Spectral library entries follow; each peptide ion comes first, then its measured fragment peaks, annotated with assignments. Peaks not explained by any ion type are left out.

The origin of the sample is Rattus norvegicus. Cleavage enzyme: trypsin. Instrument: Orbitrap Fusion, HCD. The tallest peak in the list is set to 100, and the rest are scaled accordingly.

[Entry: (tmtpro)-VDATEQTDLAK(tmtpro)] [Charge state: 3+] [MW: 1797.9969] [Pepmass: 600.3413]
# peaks
ion 203.103: 3 (internal TE-CO);
ion 212.103: 12 (internal QT-H2O);
ion 213.087: 14 (internal TE-H2O);
ion 217.082: 9 (internal TD);
ion 230.114: 6 (internal QT);
ion 231.098: 7 (internal TE);
ion 240.098: 20 (internal EQ-H2O);
ion 258.109: 6 (internal EQ);
ion 305.215: 24 (cleaved tag);
ion 327.130: 11 (internal QTD-H2O);
ion 345.141: 5 (internal QTD);
ion 376.289: 12 (a1);
ion 404.283: 39 (b1);
ion 451.321: 96 (y1);
ion 519.311: 80 (b2);
ion 522.358: 100 (y2);
ion 562.353: 6 (a3);
ion 590.348: 65 (b3);
ion 635.443: 20 (y3);
ion 663.400: 11 (a4);
ion 673.385: 50 (b4-H2O);
ion 691.396: 58 (b4);
ion 750.469: 16 (y4);
ion 792.444: 10 (a5);
ion 802.428: 9 (b5-H2O);
ion 820.438: 49 (b5);
ion 851.515: 6 (y5);
ion 948.495: 7 (b6);
ion 1164.569: 4 (b8)
$$$$
Confidence in the match: 0.99

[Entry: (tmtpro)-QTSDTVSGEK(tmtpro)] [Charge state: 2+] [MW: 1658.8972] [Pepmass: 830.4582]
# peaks
ion 305.215: 64 (cleaved tag);
ion 405.279: 28 (a1);
ion 433.273: 100 (b1);
ion 451.321: 42 (y1);
ion 534.322: 26 (b2);
ion 637.385: 44 (y3);
ion 724.415: 77 (y4);
ion 736.381: 70 (b4);
ion 823.483: 8 (y5);
ion 837.428: 50 (b5);
ion 908.503: 11 (a6);
ion 924.534: 16 (y6);
ion 936.497: 48 (b6);
ion 1023.528: 13 (b7);
ion 1227.633: 10 (y9)
$$$$
Confidence in the match: 0.99

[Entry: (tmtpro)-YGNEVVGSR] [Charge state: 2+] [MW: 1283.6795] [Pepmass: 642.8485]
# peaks
ion 158.093: 36 (y1-NH3);
ion 175.119: 100 (y1);
ion 245.125: 8 (y2-NH3);
ion 301.115: 20 (internal GNE);
ion 302.147: 12 (y3-NH3);
ion 305.215: 32 (cleaved tag);
ion 319.173: 22 (y3);
ion 343.162: 6 (internal NEV);
ion 400.183: 7 (internal GNEV);
ion 401.215: 7 (y4-NH3);
ion 418.242: 8 (y4);
ion 440.282: 7 (a1);
ion 468.278: 7 (b1);
ion 517.311: 61 (y5);
ion 525.301: 7 (b2);
ion 639.344: 11 (b3);
ion 768.387: 60 (b4);
ion 817.414: 7 (y8);
ion 839.458: 6 (a5);
ion 867.452: 11 (b5)
$$$$
Confidence in the match: 0.99

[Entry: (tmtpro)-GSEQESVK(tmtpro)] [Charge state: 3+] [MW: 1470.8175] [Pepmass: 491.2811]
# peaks
ion 159.113: 17 (internal SV-CO);
ion 187.108: 1 (internal SV);
ion 189.087: 1 (internal SE-CO);
ion 199.072: 13 (internal SE-H2O);
ion 217.082: 3 (internal SE);
ion 240.098: 8 (internal EQ-H2O);
ion 258.109: 5 (internal EQ);
ion 305.215: 14 (cleaved tag);
ion 334.241: 1 (a1);
ion 362.236: 28 (b1);
ion 421.273: 7 (a2);
ion 431.258: 21 (b2-H2O);
ion 449.269: 42 (b2);
ion 451.321: 100 (y1);
ion 550.317: 17 (a3);
ion 550.390: 22 (y2);
ion 560.302: 5 (b3-H2O);
ion 578.312: 57 (b3);
ion 637.422: 15 (y3);
ion 678.376: 8 (a4);
ion 688.361: 3 (b4-H2O);
ion 706.370: 26 (b4);
ion 748.453: 1 (y4-H2O);
ion 766.463: 2 (y4);
ion 807.419: 1 (a5);
ion 818.386: 1 (b5-NH3);
ion 835.412: 4 (b5);
ion 904.434: 8 (b6-H2O)
$$$$
Confidence in the match: 0.99

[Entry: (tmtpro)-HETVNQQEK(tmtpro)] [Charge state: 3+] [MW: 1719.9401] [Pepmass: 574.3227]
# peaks
ion 173.129: 14 (internal TV-CO);
ion 201.124: 7 (internal TV);
ion 221.641: 55 (b1²⁺);
ion 243.109: 16 (internal NQ);
ion 286.162: 66 (b2²⁺);
ion 305.215: 44 (cleaved tag);
ion 327.681: 73 (b3-H2O²⁺);
ion 336.686: 81 (b3²⁺);
ion 345.709: 9 (y3-H2O²⁺);
ion 377.215: 9 (b4-H2O²⁺);
ion 386.220: 7 (b4²⁺);
ion 414.279: 29 (a1);
ion 442.274: 100 (b1);
ion 443.242: 10 (b5²⁺);
ion 451.321: 70 (y1);
ion 543.321: 12 (a2);
ion 562.353: 25 (y2-H2O);
ion 571.317: 39 (b2);
ion 580.364: 57 (y2);
ion 644.369: 7 (a3);
ion 654.354: 18 (b3-H2O);
ion 672.364: 35 (b3);
ion 691.393: 15 (y3-NH3);
ion 708.421: 15 (y3);
ion 743.437: 4 (a4);
ion 771.432: 8 (b4);
ion 885.474: 10 (b5)
$$$$
Confidence in the match: 0.99